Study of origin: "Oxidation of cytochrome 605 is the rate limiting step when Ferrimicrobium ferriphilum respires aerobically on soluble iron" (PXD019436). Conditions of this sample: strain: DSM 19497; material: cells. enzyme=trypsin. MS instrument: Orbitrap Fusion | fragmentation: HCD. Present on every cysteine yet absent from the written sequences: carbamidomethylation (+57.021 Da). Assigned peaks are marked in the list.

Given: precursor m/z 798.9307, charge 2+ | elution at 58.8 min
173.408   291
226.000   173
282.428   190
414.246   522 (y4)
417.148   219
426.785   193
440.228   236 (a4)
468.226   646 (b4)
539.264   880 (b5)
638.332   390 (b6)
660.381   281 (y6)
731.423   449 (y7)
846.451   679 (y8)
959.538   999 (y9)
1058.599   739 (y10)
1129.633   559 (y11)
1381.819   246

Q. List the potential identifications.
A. [Gln->pyro-Glu]-QLGWAVLDAVFPAAR
Estimated confidence: 0.99

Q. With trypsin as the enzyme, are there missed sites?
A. None present.

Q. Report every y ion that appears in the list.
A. y4, y6, y7, y8, y9, y10 and y11.